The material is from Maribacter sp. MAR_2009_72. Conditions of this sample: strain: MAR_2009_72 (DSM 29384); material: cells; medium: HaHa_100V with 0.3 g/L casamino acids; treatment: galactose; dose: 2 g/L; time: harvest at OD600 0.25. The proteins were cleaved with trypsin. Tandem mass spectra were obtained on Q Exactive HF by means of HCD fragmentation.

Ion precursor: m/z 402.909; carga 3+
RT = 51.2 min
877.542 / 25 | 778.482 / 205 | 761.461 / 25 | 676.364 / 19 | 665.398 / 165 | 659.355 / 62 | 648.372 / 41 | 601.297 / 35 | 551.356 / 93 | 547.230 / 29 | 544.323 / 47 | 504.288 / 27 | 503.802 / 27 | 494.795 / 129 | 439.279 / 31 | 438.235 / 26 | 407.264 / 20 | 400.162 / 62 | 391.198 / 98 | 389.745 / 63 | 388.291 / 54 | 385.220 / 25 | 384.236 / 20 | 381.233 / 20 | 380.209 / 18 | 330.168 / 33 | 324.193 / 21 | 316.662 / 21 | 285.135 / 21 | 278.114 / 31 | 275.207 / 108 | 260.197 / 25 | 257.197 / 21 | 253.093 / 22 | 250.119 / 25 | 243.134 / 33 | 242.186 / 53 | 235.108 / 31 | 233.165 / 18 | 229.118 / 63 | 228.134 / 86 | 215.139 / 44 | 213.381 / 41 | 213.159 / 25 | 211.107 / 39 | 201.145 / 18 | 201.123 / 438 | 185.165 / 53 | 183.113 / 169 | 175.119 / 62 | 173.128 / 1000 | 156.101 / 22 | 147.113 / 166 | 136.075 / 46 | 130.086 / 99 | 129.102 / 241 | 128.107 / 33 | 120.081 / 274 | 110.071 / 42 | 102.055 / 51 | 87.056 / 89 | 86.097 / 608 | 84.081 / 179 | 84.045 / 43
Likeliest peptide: SLEVLNYLKK - very high, 99%
PTMs: none; Molecular formula: C56H95N13O16; Monoisotopic mass: 1205.7020 Da; Intensity explained: 82%; Bonds covered: 8 of 9; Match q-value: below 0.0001; Stretches of unproven order: S1-L2
Assignments: a2 = 173.128; L/I immonium = 86.097; b2 = 201.123; y1-H2O = 129.102; y6 = 778.482; K-NH3 immonium = 84.081; b2-H2O = 183.113; y1 = 147.113; y5 = 665.398; y8-H2O++ = 494.795; y2 = 275.207; y1-NH3 = 130.086; LNY internal = 391.198; y4 = 551.356; N immonium = 87.056; LN internal = 228.134; y6++ = 389.745; EV internal = 229.118; y3 = 388.291; LK internal = 242.186; VL-CO internal = 185.165; E immonium = 102.055; Y immonium = 136.075; LE-CO internal = 215.139; E-H2O immonium = 84.045; y5-NH3 = 648.372; EV-H2O internal = 211.107; b3 = 330.168; LE internal = 243.134; y7++ = 439.279; NY internal = 278.114; y8++ = 503.802; NY-CO internal = 250.119; y7 = 877.542; VL internal = 213.159; y6-NH3 = 761.461; y2-H2O = 257.197; y6-NH3++ = 381.233